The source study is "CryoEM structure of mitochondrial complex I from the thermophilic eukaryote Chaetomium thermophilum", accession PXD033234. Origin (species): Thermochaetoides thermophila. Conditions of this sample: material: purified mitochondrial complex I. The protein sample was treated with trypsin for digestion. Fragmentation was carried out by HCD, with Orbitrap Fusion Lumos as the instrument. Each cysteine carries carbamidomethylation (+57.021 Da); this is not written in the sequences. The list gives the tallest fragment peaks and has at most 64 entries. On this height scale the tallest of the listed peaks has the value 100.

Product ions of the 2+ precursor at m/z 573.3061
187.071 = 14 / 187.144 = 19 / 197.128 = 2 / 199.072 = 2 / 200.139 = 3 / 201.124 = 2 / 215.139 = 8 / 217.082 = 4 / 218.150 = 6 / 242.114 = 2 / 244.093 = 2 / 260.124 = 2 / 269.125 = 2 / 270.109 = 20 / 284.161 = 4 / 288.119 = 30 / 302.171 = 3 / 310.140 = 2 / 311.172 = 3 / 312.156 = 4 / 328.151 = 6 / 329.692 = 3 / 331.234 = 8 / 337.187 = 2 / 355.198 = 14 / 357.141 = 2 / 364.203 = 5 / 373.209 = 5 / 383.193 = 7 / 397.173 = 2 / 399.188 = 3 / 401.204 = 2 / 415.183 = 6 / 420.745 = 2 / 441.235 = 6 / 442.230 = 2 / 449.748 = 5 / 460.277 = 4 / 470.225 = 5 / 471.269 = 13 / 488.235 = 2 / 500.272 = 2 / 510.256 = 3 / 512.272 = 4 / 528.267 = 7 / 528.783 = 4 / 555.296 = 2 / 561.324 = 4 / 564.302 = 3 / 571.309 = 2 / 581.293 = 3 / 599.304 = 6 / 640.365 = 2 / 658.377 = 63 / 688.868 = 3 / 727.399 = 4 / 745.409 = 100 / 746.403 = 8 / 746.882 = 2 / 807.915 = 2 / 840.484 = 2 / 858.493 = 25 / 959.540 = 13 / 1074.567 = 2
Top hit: ADTLSPTELAK
P(correct): 99%
Mods: none | Molecular formula: C49H84N12O19 | Monoisotopic mass: 1144.5976 Da | Matched intensity: 84% | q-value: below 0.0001 | Protein's organism: Chaetomium thermophilum | Observed mass: 1144.598 Da | Stretches of unproven order: A10-K11
Explained peaks: 187.07: b2 | 187.14: TL-CO internal | 197.13: TL-H2O internal | 199.07: DT-H2O internal | 200.14: y2-H2O | 201.12: y2-NH3 | 215.14: TL internal | 217.08: DT internal | 218.15: y2 | 260.12: a3 | 270.11: b3-H2O | 284.16: TLS-H2O internal | 288.12: b3 | 302.17: TLS internal | 310.14: PTE-H2O internal | 328.15: PTE internal | 329.69: y6^2 | 331.23: y3 | 364.20: y7-H2O^2 | 373.21: y7^2 | 383.19: b4-H2O | 401.20: b4 | 415.18: SPTE internal | 420.75: y8-H2O^2 | 441.24: PTEL internal | 460.28: y4 | 470.23: b5-H2O | 471.27: y9-H2O^2 | 488.24: b5 | 512.27: PTELA internal | 528.78: y10-H2O^2 | 561.32: y5 | 564.30: precursor-H2O^2 | 640.37: y6-H2O | 658.38: y6 | 727.40: y7-H2O | 745.41: y7 | 840.48: y8-H2O | 858.49: y8 | 959.54: y9 | 1074.57: y10